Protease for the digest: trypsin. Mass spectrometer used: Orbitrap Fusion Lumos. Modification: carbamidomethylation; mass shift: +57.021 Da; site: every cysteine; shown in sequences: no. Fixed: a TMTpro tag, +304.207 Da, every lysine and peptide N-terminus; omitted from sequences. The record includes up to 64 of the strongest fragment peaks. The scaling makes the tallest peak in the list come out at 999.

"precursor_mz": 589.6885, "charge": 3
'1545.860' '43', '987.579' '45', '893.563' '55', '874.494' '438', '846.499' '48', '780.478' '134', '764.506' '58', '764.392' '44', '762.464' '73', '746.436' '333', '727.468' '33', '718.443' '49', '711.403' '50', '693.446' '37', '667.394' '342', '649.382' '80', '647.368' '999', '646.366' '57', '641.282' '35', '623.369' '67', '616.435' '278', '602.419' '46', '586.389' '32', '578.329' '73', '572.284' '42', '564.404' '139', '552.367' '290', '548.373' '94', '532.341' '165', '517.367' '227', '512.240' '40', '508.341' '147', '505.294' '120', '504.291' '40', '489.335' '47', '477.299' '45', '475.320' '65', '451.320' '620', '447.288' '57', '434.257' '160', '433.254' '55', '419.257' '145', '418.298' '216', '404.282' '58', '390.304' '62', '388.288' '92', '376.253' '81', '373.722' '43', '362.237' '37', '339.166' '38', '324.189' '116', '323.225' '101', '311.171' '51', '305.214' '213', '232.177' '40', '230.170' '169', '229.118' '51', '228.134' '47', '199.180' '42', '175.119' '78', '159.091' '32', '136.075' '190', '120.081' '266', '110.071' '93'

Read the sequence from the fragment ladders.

The precursor sits at m/z 589.6885 with charge 3+, so the neutral mass is 1766.044 Da.

For the y series, read from the C-terminus and start from water plus a proton (19.018):
y1 451.320: +432.302 = K(+304.21)
y2 552.367: +101.047 = T
y3 667.394: +115.027 = D
y4 780.478: +113.084 = L/I
y5 893.563: +113.085 = L/I
Step from the last y ion to MH+: 873.49 = an unassigned stretch

b ladder, starting at 1.007 for a proton, read from the N-terminus:
b1 419.257: +418.250 = N with the terminal +304.21
b2 532.341: +113.084 = L/I
b3 647.368: +115.027 = D
b4 746.436: +99.068 = V
b5 874.494: +128.058 = Q
b6 987.579: +113.085 = L/I

The match is NLDVQLLDTK (calculated mass 1766.043 Da). These steps cannot tell L from I.

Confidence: firm, 99%
Ion assignments: 228.13 [VQ internal], 229.12 [LD internal], 305.21 [cleaved tag], 419.26 [b1], 447.29 [y5^2], 451.32 [y1], 532.34 [b2], 552.37 [y2], 647.37 [b3], 649.38 [y3-H2O], 667.39 [y3], 718.44 [a4], 746.44 [b4], 762.46 [y4-H2O], 780.48 [y4], 846.50 [a5], 874.49 [b5], 893.56 [y5], 987.58 [b6]